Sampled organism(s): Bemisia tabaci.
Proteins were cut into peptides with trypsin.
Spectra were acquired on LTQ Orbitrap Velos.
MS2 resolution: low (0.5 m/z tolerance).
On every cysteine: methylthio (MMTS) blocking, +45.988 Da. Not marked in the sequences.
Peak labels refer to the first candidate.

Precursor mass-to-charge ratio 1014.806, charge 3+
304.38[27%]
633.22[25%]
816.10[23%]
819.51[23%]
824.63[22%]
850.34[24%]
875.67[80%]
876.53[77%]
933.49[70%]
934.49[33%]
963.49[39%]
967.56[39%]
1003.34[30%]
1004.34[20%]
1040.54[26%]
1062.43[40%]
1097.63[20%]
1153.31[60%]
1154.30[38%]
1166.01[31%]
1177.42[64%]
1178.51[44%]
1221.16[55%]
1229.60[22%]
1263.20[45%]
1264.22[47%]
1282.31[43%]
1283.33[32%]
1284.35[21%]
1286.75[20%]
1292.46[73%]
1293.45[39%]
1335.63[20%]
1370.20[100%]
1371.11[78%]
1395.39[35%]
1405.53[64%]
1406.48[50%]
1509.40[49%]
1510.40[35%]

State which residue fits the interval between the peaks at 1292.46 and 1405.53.
The gap equals 113.07 and corresponds to leucine or isoleucine (L/I), which has a residue mass of 113.08.

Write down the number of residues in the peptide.
26 residues.

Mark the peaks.
y5 633.22 | y8 1004.34 | y9 1153.31 | y10 1282.31 | y11 1395.39 | y12 1509.40 | y13^2 819.51 | y15^2 933.49 | y17^2 1040.54 | y19^2 1166.01 | y20^2 1229.60 | y24^3 967.56 | b8 850.34 | b9 963.49 | b10 1062.43 | b11 1177.42 | b12 1292.46 | b13 1405.53 | b15^2 824.63 | b22^2 1263.20 | b24^2 1370.20 | y14^2 or b23^3 875.67 | y9 iso1 1154.30 | b11 iso1 1178.51 | y10 iso1 1283.33 | b12 iso1 1293.45 | b13 iso1 1406.48 | y12 iso1 1510.40

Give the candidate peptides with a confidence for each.
AAAEEIQHIVDDLKNLECEELDVDER
Match confidence: 99%

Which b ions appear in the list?
b8, b9, b10, b11, b12, b13, b15, b22 and b24.